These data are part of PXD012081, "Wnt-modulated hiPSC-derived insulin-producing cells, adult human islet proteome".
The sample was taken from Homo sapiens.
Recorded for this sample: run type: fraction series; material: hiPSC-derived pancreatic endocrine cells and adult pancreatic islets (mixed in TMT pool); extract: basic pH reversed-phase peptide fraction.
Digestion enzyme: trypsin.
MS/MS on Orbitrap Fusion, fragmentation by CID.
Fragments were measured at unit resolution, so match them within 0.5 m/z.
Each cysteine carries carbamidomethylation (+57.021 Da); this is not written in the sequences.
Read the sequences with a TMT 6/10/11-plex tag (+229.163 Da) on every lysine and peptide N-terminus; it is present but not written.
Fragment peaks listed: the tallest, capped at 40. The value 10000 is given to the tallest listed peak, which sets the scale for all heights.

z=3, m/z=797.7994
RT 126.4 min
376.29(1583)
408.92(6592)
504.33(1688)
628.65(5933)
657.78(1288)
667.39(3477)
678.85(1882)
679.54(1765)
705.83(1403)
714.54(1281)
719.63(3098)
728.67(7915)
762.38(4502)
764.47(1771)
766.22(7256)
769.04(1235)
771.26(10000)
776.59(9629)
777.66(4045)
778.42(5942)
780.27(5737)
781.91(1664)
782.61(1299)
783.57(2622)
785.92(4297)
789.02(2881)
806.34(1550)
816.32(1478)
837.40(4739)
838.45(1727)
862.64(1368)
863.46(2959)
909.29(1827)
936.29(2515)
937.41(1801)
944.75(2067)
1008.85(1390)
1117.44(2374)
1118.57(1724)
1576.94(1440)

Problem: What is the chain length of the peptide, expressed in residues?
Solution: A total of 15 residues.

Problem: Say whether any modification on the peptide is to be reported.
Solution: No modification to report.

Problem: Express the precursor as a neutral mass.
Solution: Take the m/z, subtract 1.00728, multiply what remains by 3, and you get 2390.376 Da.

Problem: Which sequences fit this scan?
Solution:
1. NKDPLNDTVVGLYQK (prob. 99%)

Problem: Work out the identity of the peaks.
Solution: 376.29 -> y1; 408.92 -> b3^2; 504.33 -> y2; 628.65 -> b7^2; 667.39 -> y3; 678.85 -> b8^2; 728.67 -> b9^2; 762.38 -> y4-H2O; 769.04 -> b10-H2O^2; 778.42 -> b10^2; 780.27 -> y4; 806.34 -> b11^2; 816.32 -> b3; 837.40 -> y5; 838.45 -> y5 isotope; 863.46 -> b12^2; 936.29 -> y6; 937.41 -> y6 isotope; 944.75 -> b13^2; 1008.85 -> b14^2